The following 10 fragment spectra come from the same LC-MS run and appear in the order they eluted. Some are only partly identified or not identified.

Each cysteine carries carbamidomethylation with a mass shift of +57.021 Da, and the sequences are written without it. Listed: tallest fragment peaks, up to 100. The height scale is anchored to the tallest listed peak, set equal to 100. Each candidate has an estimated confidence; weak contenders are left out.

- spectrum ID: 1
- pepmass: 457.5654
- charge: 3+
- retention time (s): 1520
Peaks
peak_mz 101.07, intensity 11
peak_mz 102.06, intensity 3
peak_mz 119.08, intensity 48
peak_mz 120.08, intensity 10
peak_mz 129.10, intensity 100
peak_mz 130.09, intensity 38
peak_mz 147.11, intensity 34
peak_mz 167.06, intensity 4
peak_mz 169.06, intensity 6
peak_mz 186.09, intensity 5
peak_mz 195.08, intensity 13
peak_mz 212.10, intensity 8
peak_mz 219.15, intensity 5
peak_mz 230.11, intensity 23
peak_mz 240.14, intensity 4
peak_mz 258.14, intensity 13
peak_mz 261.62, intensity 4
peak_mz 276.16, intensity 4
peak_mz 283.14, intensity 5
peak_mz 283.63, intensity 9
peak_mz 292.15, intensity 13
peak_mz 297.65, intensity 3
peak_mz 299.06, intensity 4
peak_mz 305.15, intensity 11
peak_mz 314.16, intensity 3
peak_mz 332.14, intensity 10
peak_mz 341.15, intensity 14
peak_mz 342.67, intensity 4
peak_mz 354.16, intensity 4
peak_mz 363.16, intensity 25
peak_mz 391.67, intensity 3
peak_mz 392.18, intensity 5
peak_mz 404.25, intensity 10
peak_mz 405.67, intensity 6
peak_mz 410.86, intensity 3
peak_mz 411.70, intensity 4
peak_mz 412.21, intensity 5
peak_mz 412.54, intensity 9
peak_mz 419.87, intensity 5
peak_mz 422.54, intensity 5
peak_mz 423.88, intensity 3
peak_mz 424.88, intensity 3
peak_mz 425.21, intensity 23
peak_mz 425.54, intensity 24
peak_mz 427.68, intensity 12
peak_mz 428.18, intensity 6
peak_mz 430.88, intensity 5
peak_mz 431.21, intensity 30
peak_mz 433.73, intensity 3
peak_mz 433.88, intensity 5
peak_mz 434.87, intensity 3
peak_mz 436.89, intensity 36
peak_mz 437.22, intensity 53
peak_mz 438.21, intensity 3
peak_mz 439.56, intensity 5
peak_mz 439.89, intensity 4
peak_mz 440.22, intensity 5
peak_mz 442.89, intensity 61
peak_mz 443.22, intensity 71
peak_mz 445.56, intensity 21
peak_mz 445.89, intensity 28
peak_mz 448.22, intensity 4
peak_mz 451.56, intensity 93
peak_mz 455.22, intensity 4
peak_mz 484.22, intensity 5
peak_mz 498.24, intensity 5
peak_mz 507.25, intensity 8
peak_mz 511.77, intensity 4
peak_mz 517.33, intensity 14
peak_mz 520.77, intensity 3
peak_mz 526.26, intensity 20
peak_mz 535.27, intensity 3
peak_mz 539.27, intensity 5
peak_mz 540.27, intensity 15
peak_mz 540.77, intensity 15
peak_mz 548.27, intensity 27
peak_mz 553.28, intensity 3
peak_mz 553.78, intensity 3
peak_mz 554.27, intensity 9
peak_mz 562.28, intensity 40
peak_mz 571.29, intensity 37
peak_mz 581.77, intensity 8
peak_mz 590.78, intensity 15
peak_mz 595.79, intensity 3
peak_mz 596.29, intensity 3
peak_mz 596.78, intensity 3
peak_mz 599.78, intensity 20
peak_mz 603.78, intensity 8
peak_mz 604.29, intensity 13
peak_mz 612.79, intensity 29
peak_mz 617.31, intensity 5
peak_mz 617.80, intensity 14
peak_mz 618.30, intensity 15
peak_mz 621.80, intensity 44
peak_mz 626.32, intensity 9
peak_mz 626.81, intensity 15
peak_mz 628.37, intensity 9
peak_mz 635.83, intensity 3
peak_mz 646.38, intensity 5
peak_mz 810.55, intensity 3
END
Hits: {"TQTLKDELKEK with a calcium ion in place of two protons (+37.947 Da); the site is not settled": "90%"}
Protein's organism: Mus musculus; Precursor neutral mass: 1369.674 Da
What each peak is: 147.11 [y_1], 276.16 [y_2], 404.25 [y_3], 517.33 [y_4], 646.38 [y_5], 520.77 [y_8++], 571.29 [y_9++], 423.88 [y_10+++], 230.11 [b_2], 363.16 [b_6++], 427.68 [b_7++], 484.22 [b_8++], 548.27 [b_9++], 612.79 [b_10++], 129.10 [y_1-H2O], 130.09 [y_1-NH3], 258.14 [y_2-H2O], 391.67 [y_6-NH3++], 455.22 [y_7-H2O++], 511.77 [y_8-H2O++], 562.28 [y_9-H2O++], 626.32 [y_10-H2O++], 626.81 [y_10-NH3++], 212.10 [b_2-H2O], 354.16 [b_6-H2O++], 539.27 [b_9-H2O++], 451.56 [precursor-H2O+++], 101.07 [imm(Q)], 102.06 [imm(E)]

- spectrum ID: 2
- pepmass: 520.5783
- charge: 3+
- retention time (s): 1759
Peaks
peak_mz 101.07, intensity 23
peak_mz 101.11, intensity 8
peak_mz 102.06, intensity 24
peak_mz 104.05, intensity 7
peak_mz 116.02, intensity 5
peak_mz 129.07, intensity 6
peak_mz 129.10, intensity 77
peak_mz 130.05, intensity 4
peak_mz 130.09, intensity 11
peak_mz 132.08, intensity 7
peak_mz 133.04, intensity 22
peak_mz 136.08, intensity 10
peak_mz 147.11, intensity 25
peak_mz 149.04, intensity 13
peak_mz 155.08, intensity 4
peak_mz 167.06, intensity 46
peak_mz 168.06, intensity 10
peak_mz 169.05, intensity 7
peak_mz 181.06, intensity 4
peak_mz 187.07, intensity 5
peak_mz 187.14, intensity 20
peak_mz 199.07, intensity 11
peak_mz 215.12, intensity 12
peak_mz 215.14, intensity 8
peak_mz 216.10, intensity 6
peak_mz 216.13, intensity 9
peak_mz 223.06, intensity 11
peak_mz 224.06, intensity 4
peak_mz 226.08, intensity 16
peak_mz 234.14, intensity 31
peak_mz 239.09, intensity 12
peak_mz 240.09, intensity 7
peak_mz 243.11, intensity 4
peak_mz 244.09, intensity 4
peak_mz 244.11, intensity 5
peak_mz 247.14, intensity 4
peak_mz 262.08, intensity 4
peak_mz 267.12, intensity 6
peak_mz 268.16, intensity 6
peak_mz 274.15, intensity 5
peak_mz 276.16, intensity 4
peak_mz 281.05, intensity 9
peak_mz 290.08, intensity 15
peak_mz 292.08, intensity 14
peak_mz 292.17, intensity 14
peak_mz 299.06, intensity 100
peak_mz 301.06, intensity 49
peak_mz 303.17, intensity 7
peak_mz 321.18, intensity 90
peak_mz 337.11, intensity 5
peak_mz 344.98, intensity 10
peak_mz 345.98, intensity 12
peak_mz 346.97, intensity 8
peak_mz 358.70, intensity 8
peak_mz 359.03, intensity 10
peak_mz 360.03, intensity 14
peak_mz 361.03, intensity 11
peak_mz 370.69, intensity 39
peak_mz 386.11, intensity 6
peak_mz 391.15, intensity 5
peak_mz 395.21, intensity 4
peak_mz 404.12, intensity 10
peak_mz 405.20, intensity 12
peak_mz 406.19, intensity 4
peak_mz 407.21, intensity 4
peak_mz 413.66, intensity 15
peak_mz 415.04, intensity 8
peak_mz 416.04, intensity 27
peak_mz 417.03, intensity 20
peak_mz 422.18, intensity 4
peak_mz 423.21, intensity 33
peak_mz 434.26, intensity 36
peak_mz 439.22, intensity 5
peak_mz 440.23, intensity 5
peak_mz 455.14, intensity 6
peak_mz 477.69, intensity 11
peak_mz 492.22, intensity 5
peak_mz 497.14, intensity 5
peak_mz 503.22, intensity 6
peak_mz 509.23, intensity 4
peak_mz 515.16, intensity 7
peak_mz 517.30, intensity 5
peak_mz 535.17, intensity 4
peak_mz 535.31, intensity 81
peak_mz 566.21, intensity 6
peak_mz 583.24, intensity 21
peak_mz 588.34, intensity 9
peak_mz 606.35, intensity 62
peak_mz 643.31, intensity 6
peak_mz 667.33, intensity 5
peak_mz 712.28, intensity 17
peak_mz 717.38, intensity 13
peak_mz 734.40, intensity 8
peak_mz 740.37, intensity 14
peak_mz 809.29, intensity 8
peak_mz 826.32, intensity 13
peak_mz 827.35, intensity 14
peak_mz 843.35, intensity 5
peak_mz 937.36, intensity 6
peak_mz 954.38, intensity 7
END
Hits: {"KYMCENQATISSK": "99%"}
Calculated monoisotopic mass: 1558.7120 Da; Protein's organism: Mus musculus; Precursor neutral mass: 1558.713 Da; Stretches of unproven order: K1-Y2
What each peak is: 147.11 [y_1], 234.14 [y_2], 321.18 [y_3], 434.26 [y_4], 535.31 [y_5], 606.35 [y_6], 734.40 [y_7], 292.17 [b_2], 423.21 [b_3], 583.24 [b_4], 712.28 [b_5], 826.32 [b_6], 413.66 [b_6++], 954.38 [b_7], 477.69 [b_7++], 129.10 [y_1-H2O], 130.09 [y_1-NH3], 216.13 [y_2-H2O], 303.17 [y_3-H2O], 517.30 [y_5-H2O], 588.34 [y_6-H2O], 717.38 [y_7-NH3], 358.70 [y_7-H2O++], 274.15 [b_2-H2O], 405.20 [b_3-H2O], 566.21 [b_4-NH3], 937.36 [b_7-NH3], 101.11 [a_1], 395.21 [a_3], 187.14 [int TI-CO], 215.14 [int TI], 216.10 [int EN-CO], 226.08 [int EN-H2O], 243.11 [int NQ], 244.09 [int EN], 262.08 [int CE-CO], 290.08 [int CE], 292.08 [int MC], 386.11 [int CEN-H2O], 404.12 [int CEN], 455.14 [int YMC], 535.17 [int MCEN], 101.07 [imm(Q)], 102.06 [imm(E)], 104.05 [imm(M)], 133.04 [imm(C(cam))], 136.08 [imm(Y)]

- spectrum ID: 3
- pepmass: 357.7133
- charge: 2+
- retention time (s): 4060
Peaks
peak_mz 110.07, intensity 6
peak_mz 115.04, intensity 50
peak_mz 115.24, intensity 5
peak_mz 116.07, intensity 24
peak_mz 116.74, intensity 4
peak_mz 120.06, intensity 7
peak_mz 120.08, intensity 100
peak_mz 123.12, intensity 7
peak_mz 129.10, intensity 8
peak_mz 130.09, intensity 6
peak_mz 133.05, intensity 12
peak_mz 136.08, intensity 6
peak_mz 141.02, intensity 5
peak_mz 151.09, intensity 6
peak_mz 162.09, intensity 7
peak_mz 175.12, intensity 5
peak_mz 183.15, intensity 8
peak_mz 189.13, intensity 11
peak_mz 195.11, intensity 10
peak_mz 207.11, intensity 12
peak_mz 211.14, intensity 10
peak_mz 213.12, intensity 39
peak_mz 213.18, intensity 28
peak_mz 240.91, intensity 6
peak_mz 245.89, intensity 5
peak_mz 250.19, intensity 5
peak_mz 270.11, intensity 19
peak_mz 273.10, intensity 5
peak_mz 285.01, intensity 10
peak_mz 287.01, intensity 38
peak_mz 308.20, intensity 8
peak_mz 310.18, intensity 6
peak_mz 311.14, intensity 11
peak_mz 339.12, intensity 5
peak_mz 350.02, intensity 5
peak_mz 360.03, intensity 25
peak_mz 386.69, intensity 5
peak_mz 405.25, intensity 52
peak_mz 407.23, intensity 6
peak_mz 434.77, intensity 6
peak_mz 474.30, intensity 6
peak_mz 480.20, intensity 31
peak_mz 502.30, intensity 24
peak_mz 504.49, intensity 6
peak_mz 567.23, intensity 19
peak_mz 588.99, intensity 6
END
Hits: {"LPPPPPP": "45%", "IPPPPPP": "45%"}
Precursor neutral mass: 713.412 Da
What each peak is, taking the likeliest candidate: 116.07 [y_1], 213.12 [y_2], 310.18 [y_3], 407.23 [y_4], 211.14 [b_2], 308.20 [b_3], 405.25 [b_4], 502.30 [b_5], 195.11 [y_2-H2O], 183.15 [a_2]

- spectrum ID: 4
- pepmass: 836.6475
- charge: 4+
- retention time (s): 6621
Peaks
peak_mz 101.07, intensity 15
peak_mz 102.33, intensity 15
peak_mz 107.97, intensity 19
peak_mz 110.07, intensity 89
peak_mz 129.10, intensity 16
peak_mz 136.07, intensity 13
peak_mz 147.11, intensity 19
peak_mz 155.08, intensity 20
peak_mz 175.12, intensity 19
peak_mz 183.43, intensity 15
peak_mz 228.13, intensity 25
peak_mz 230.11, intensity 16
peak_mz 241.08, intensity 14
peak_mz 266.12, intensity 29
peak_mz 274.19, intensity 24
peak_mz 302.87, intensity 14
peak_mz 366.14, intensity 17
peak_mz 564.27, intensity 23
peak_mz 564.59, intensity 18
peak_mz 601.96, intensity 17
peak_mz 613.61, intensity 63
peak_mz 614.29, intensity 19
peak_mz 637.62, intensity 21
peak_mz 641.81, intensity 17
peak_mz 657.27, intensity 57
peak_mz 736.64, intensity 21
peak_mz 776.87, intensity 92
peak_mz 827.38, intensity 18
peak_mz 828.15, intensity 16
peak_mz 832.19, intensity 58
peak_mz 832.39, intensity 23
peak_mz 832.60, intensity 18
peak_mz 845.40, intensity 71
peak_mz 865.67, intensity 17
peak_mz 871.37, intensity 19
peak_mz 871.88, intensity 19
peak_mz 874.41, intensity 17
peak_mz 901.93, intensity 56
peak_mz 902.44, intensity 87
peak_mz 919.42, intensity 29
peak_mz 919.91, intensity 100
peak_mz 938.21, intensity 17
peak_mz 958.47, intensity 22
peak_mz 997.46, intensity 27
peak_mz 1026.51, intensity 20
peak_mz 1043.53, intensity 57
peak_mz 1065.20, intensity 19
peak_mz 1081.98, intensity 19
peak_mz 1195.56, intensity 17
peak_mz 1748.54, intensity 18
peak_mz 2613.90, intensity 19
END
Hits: {"HQEAQEACSSQGLILHGSGMLLPCGSDRFR as its M+2 isotope": "90%"}
Calculated monoisotopic mass: 3340.5499 Da; Protein's organism: Mus musculus; Precursor neutral mass: 3342.561 Da (M+2 peak); Stretches of unproven order: H1-Q2, E3-Q11, G17-F29
What each peak is: 175.12 [y_1], 776.87 [y_14++], 845.40 [y_15++], 901.93 [y_16++], 958.47 [y_17++], 1043.53 [y_19++], 266.12 [b_2], 657.27 [b_12++], 101.07 [imm(Q)], 110.07 [imm(H)], 902.44 [y_16++ M+1]

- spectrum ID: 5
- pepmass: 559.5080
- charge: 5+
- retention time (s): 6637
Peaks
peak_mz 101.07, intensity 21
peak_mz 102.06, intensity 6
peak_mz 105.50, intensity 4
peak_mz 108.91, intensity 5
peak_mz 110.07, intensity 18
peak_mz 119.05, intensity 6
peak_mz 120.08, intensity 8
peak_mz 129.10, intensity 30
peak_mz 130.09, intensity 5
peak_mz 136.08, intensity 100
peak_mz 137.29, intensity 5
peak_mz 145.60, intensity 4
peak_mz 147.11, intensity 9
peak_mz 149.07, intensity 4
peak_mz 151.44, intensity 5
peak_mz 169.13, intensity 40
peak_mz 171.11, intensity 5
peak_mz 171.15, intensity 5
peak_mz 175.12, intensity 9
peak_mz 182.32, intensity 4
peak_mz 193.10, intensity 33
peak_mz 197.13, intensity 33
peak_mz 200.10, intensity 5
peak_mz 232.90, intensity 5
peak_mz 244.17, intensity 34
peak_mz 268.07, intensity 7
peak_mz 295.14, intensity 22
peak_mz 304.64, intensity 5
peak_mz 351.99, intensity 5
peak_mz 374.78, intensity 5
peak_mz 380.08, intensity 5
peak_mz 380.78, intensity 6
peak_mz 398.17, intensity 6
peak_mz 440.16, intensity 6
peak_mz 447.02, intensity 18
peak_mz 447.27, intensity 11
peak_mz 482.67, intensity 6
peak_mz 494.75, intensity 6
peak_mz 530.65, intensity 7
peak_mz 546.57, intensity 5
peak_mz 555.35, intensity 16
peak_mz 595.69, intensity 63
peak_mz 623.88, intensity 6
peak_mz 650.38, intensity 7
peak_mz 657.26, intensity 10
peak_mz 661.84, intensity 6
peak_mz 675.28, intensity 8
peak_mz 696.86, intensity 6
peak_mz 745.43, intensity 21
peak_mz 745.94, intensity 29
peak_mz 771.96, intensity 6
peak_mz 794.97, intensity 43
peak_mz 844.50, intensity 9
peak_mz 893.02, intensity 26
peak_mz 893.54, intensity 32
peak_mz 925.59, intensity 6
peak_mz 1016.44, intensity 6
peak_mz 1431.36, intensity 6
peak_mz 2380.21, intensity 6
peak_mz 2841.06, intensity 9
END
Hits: {"EGAMSAQLGYPVVGWHIANKKPTLPK as its M+1 isotope": "90%"}
Calculated monoisotopic mass: 2791.4843 Da; Precursor neutral mass: 2792.504 Da (M+1 peak); Stretches of unproven order: E1-Q7, L8-Y10, G14-W15, H16-A18, N19-K21, P22-L24
What each peak is: 147.11 [y_1], 244.17 [y_2], 555.35 [y_5], 925.59 [y_8], 623.88 [y_11++], 745.43 [y_13++], 794.97 [y_14++], 844.50 [y_15++], 893.02 [y_16++], 595.69 [y_16+++], 675.28 [b_7], 129.10 [y_1-H2O], 130.09 [y_1-NH3], 657.26 [b_7-H2O], 102.06 [a_1], 169.13 [int PV-CO], 171.11 [int LG], 197.13 [int PV], 200.10 [int AQ], 101.07 [imm(Q)], 110.07 [imm(H)], 136.08 [imm(Y)], 745.94 [y_13++ M+1]

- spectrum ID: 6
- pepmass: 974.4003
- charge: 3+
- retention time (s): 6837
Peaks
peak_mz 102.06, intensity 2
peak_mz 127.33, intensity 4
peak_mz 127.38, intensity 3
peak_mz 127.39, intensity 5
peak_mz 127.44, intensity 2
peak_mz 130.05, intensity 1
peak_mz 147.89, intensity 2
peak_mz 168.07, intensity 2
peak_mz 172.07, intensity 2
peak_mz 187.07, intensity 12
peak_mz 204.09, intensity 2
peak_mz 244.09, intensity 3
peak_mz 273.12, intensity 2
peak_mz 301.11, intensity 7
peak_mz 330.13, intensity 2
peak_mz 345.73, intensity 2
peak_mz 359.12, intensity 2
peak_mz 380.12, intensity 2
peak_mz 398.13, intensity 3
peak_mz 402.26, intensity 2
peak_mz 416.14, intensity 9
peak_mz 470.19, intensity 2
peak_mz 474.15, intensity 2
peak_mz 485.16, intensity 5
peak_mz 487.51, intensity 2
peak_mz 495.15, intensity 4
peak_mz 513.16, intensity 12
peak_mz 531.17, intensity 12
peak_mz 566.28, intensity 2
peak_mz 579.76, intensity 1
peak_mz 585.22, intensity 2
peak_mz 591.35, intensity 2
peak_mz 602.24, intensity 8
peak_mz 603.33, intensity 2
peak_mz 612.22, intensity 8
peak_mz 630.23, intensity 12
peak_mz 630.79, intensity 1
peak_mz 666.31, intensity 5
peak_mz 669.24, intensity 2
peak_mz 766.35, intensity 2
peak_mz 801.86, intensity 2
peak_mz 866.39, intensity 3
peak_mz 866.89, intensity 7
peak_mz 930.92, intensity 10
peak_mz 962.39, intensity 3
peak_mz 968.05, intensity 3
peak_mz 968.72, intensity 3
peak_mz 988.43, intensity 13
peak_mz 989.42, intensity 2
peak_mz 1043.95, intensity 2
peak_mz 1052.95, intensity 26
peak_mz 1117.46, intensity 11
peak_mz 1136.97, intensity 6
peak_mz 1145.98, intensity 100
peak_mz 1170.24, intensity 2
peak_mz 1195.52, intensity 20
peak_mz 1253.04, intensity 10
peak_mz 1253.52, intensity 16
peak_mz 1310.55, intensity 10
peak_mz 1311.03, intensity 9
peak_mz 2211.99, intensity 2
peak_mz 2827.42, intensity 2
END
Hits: {"GGGEDDVGEEDEEAAEAEAEAEEAERAR as its M+1 isotope": "99%"}
Calculated monoisotopic mass: 2919.1762 Da; Protein's organism: Mus musculus; Precursor neutral mass: 2920.179 Da (M+1 peak); Stretches of unproven order: A15-E16, A19-E25, R26-R28
What each peak is: 402.26 [y_3], 566.28 [y_10++], 630.79 [y_11++], 666.31 [y_12++], 766.35 [y_14++], 801.86 [y_15++], 866.39 [y_16++], 930.92 [y_17++], 988.43 [y_18++], 1052.95 [y_19++], 1117.46 [y_20++], 1145.98 [y_21++], 1195.52 [y_22++], 1253.04 [y_23++], 1310.55 [y_24++], 172.07 [b_3], 301.11 [b_4], 416.14 [b_5], 531.17 [b_6], 630.23 [b_7], 1043.95 [y_19-H2O++], 1136.97 [y_21-H2O++], 398.13 [b_5-H2O], 513.16 [b_6-H2O], 612.22 [b_7-H2O], 669.24 [b_8-H2O], 273.12 [a_4], 602.24 [a_7], 968.05 [precursor-H2O+++], 187.07 [int GE], 244.09 [int GGE], 330.13 [int DDV], 359.12 [int GGED], 102.06 [imm(E)], 866.89 [y_16++ M+1]

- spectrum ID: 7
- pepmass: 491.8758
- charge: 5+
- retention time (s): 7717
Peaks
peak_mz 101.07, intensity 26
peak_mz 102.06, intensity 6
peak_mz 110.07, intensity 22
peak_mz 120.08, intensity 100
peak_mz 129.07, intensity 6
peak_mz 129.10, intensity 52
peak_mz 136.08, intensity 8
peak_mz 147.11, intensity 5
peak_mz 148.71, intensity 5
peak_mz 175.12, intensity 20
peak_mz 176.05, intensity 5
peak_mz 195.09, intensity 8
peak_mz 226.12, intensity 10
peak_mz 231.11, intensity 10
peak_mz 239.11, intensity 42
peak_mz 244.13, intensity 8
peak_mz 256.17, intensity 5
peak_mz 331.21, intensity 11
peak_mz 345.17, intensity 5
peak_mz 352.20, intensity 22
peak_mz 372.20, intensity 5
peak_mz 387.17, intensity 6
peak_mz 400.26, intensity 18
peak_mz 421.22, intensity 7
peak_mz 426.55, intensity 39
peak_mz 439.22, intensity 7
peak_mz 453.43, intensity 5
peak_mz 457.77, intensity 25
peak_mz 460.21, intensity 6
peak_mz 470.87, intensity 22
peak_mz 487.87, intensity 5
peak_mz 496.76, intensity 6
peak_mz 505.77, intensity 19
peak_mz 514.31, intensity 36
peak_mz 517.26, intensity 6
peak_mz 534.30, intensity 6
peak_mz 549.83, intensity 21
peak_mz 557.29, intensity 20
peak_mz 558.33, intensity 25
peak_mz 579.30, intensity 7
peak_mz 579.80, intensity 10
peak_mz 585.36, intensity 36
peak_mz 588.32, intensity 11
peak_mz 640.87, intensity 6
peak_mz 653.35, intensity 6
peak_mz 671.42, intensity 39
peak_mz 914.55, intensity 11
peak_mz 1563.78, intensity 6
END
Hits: {"THISISKDQFQAALDKINIGVR as its M+1 isotope": "99%"}
Calculated monoisotopic mass: 2453.3391 Da; Precursor neutral mass: 2454.343 Da (M+1 peak); Stretches of unproven order: T1-H2, S4-Q9, N18-I19, G20-V21
What each peak is: 175.12 [y_1], 331.21 [y_3], 558.33 [y_5], 671.42 [y_6], 400.26 [y_7++], 914.55 [y_8], 457.77 [y_8++], 514.31 [y_9++], 549.83 [y_10++], 585.36 [y_11++], 239.11 [b_2], 352.20 [b_3], 505.77 [b_9++], 579.30 [b_10++], 640.87 [y_12-NH3++], 421.22 [b_4-H2O], 534.30 [b_5-H2O], 496.76 [b_9-H2O++], 244.13 [int KD], 256.17 [int AAL], 101.07 [imm(Q)], 110.07 [imm(H)], 120.08 [imm(F)], 579.80 [b_10++ M+1]

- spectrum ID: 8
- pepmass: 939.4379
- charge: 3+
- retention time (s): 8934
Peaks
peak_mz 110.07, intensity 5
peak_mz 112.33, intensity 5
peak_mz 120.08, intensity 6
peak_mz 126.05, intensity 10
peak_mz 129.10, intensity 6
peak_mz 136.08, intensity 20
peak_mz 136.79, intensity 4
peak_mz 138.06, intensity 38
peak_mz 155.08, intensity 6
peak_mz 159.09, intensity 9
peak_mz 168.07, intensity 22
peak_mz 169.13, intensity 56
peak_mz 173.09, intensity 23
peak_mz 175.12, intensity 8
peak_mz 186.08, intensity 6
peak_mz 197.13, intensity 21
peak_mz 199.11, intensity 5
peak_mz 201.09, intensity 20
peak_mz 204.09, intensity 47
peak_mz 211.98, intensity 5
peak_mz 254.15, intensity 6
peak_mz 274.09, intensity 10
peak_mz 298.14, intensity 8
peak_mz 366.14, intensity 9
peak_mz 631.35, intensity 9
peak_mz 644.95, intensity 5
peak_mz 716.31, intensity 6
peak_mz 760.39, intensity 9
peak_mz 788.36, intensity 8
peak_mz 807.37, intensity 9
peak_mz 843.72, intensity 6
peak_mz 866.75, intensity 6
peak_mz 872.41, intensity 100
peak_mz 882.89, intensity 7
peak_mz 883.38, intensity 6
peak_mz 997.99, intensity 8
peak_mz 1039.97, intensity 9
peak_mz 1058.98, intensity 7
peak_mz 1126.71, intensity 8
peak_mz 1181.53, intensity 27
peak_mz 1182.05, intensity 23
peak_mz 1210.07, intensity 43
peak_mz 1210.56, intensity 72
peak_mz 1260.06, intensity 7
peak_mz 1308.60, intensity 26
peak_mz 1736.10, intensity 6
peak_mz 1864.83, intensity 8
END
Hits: {"AEPVGPWSQVEGMEDWEKESQLQR as its M+1 isotope": "85%"}
Calculated monoisotopic mass: 2814.2919 Da; Protein's organism: Mus musculus; Precursor neutral mass: 2815.292 Da (M+1 peak); Stretches of unproven order: A1-E2, P6-W7, S8-V10, E11-K18, S20-Q23
What each peak is: 175.12 [y_1], 631.35 [y_5], 760.39 [y_6], 882.89 [y_14++], 1039.97 [y_17++], 1181.53 [y_19++], 1210.07 [y_20++], 872.41 [y_22+++], 201.09 [b_2], 298.14 [b_3], 173.09 [a_2], 254.15 [int PVG], 159.09 [imm(W)]

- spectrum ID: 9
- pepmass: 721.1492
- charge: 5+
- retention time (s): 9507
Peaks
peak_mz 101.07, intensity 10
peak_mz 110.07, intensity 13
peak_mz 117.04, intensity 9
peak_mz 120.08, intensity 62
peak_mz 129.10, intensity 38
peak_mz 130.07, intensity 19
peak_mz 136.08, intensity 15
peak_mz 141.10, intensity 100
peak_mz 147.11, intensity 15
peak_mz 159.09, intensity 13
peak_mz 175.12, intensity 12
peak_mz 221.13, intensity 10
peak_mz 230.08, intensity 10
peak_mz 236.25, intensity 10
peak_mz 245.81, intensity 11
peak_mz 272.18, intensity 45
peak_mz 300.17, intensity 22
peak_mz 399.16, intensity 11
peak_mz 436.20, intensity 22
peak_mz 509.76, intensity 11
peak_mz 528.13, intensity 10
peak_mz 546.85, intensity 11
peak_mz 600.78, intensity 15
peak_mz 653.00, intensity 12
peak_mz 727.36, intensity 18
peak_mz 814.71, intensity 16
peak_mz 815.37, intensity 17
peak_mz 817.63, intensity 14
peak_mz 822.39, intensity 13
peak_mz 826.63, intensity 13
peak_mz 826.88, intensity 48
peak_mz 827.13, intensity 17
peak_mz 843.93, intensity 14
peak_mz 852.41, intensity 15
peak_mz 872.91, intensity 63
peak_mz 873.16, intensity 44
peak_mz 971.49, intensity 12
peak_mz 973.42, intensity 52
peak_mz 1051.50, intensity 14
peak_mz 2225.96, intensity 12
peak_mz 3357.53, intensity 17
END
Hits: {"IWETCKDLLQVSRPEFPWDNIDMYKDSSK as its M+1 isotope": "85%"}
Calculated monoisotopic mass: 3599.7065 Da; Protein's organism: Mus musculus; Precursor neutral mass: 3600.710 Da (M+1 peak); Stretches of unproven order: I1-W2, E3-L8, Q10-D19, N20-I21, D22-M23, Y24-K25, D26-S28
What each peak is: 147.11 [y_1], 436.20 [y_4], 727.36 [y_6], 973.42 [y_8], 600.78 [y_10++], 814.71 [y_20+++], 852.41 [y_21+++], 300.17 [b_2], 129.10 [y_1-H2O], 272.18 [a_2], 399.16 [int PWD], 101.07 [imm(Q)], 120.08 [imm(F)], 136.08 [imm(Y)], 159.09 [imm(W)]

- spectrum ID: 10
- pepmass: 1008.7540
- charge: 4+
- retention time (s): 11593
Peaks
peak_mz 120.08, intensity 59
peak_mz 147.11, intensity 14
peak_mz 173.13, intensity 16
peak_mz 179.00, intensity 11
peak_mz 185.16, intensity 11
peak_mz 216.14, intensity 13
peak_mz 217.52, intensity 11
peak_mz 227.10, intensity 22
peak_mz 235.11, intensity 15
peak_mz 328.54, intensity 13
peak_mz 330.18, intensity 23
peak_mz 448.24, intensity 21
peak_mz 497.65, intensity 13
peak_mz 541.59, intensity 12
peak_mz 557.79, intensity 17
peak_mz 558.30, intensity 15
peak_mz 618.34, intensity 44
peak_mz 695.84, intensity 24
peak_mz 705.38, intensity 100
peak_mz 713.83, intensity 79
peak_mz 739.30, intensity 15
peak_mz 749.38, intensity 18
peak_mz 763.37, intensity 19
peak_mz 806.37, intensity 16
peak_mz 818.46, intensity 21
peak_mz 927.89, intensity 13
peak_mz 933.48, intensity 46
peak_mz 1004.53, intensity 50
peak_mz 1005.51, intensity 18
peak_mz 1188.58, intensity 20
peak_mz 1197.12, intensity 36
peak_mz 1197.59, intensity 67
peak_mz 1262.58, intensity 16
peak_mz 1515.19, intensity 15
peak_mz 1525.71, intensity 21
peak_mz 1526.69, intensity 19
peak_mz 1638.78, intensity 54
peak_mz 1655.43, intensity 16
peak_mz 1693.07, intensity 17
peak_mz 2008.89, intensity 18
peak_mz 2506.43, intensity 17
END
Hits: {"FSIASDYRLEEDVLPEMGIKEVFTEQADLSGITEAK as its M+1 isotope": "75%", "FSIASDYRLEEDVLPEMGIKEVFTEQ(deam)ADLSGITEAK": "10%"}
Protein's organism: Mus musculus; Precursor neutral mass: 4030.987 Da (M+1 peak)
What each peak is, taking the likeliest candidate: 147.11 [y_1], 448.24 [y_4], 618.34 [y_6], 705.38 [y_7], 818.46 [y_8], 933.48 [y_9], 1004.53 [y_10], 1197.12 [y_22++], 235.11 [b_2], 713.83 [b_12++], 1525.71 [b_13], 763.37 [b_13++], 1638.78 [b_14], 557.79 [y_11-H2O++], 1188.58 [y_22-NH3++], 330.18 [b_3-H2O], 227.10 [int PE], 120.08 [imm(F)]

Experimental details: Organism(s): Mus musculus. 5 µL CSF denatured in urea/thiourea, reduced with DTT, alkylated with IAA, digested with LysC and trypsin, desalted on C18 StageTips; label-free 270 min nanoLC on 50 cm PepMap C18, Q Exactive top-10 DDA, two technical replicates. The enzyme used for digestion was trypsin. Spectra were acquired by HCD fragmentation; the instrument was Q Exactive.